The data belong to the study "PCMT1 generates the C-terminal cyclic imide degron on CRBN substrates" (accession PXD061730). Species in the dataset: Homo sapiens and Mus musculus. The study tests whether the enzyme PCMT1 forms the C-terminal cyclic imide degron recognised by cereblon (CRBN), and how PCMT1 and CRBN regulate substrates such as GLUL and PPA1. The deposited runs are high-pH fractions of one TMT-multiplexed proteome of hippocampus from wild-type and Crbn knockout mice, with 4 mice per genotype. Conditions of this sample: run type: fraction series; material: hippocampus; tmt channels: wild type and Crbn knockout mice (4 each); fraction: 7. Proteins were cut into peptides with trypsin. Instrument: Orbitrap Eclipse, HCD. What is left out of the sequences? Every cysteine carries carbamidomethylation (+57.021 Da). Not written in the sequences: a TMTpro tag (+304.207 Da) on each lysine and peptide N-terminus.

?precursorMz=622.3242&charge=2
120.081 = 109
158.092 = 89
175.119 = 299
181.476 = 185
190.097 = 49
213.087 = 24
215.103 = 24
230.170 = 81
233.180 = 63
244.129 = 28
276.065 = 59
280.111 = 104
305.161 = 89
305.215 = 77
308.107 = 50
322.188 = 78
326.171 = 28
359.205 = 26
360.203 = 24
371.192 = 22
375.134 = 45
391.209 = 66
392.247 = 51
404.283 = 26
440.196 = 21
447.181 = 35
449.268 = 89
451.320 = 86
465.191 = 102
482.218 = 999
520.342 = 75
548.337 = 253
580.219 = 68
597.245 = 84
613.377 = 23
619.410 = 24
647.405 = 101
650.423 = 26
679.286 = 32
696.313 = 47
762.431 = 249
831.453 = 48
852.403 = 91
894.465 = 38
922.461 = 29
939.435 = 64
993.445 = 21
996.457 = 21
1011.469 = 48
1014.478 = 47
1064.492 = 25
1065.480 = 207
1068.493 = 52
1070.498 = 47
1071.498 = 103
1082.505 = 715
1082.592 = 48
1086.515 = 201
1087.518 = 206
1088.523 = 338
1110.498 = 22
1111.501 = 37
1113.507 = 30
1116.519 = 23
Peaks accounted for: 482.218 is y3, 175.119 is y1, 548.337 is b3, 762.431 is b5, 120.081 is immonium F, 280.111 is internal CF-CO, 465.191 is y3-NH3, 647.405 is b4, 852.403 is y7, 449.268 is b2, 305.161 is y2-NH3, 158.092 is y1-NH3, 597.245 is y4, 322.188 is y2, 305.215 is cleaved tag, 520.342 is a3, 580.219 is y4-NH3, 276.065 is internal DC, 392.247 is b1, 308.107 is internal CF, 696.313 is y5, 375.134 is internal VDC, 894.465 is a6, 679.286 is y5-NH3, 922.461 is b6, 215.103 is internal VD, 619.410 is a4, 371.192 is internal GVVD
Top candidate: SGVVDCFR (very high, 99%)
Formula: C47[13C]7H87N13[15N]2O16S
Theoretical neutral mass: 1242.6351 Da
Explained intensity: 52%
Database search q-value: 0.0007
Protein: Electrogenic aspartate/glutamate antiporter SLC25A12, mitochondrial (Slc25a12, Q8BH59)
Species: Mus musculus
Precursor neutral mass: 1242.634 Da
Specificity: one end was not made by the enzyme
Order not shown by the fragments: none